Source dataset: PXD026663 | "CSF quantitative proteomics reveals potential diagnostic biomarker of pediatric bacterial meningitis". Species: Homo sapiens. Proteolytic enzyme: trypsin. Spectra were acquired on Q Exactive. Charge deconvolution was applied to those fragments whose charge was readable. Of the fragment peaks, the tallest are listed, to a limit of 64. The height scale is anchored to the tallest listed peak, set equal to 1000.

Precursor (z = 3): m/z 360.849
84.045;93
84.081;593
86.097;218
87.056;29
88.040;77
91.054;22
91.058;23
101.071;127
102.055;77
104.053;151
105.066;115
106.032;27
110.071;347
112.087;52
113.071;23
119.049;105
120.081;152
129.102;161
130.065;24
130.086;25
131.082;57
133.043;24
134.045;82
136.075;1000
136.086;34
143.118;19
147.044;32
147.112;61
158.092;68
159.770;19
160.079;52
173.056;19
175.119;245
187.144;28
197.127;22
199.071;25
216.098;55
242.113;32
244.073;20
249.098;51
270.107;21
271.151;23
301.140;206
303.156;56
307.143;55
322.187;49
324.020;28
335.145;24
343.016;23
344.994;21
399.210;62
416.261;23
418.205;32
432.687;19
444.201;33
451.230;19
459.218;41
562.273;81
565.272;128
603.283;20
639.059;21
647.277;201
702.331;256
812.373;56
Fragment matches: 147.11: y1; 307.14: y2; 444.20: y3; 129.10: y1-H2O; 130.09: y1-NH3; 84.08: immonium K-NH3; 86.10: immonium L/I; 104.05: immonium M; 110.07: immonium H; 133.04: immonium C(cam); 136.08: immonium Y
Leading candidate: KMTLYHC(cam)K (85%)
PTMs: carbamidomethylation on C7
Calculated monoisotopic mass: 1079.5256 Da
Matched intensity: 45%
Backbone bonds with an ion: 3 of 7
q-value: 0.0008
From protein: Ribonuclease 4 (RNASE4, P34096)
Protein's organism: Homo sapiens